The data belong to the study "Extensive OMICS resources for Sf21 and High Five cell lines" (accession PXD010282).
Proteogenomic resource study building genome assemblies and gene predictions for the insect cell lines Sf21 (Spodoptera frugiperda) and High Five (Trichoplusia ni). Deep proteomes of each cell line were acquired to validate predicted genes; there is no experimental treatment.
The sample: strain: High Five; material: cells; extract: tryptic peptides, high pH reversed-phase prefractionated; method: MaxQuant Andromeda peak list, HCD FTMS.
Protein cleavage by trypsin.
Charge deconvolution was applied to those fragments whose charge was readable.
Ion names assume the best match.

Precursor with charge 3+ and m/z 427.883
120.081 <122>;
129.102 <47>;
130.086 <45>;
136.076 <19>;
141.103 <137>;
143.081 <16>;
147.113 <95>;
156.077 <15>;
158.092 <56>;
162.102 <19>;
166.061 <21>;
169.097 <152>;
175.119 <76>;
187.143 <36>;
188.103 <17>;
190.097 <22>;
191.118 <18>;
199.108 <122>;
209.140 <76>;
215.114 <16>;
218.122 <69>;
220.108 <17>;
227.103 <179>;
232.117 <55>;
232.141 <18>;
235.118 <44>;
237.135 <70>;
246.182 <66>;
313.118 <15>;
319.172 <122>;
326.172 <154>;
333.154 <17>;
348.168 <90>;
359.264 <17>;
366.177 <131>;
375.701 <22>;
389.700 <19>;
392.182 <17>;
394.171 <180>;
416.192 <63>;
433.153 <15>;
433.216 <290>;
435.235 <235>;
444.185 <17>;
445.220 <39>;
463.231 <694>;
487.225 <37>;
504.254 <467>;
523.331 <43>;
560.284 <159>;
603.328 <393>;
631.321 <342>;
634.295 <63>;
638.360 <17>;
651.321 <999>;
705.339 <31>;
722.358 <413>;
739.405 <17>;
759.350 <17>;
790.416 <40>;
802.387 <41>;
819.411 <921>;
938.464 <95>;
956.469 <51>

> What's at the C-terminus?
It is arginine (R).

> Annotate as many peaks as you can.
y1 175.119
y2 232.141
y3 319.172
y4 433.216
y5 504.254
y6 651.321
y7 722.358
y8 819.411
y9 956.469
b2 227.103
b3 326.172
b4 463.231
b4²⁺ 232.117
b5 560.284
b6 631.321
b7²⁺ 389.700
y1-NH3 158.092
y2-NH3 215.114
y4-NH3 416.192
y5-NH3 487.225
y6-NH3 634.295
y7-NH3 705.339
y8-NH3 802.387
y9-H2O 938.464
b4-H2O 445.220
a2 199.108
a4 435.235
a6 603.328
int. PA-CO 141.103
int. PA 169.097
int. VH-CO 209.140
int. HP 235.118
int. VH 237.135
int. FAN 333.154
int. EVH-H2O 348.168
int. EVH 366.177
F immonium 120.081

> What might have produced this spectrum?
PEVHPAFANSGR
Est. probability: 99%

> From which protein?
Gelsolin-like isoform X1 (LOC113509025, A0A7E5X4C7, Trichoplusia ni), residues 2 to 13.

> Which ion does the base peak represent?
The peak at m/z 651.321 is y6: the last 6 residues (FANSGR), charge 1+.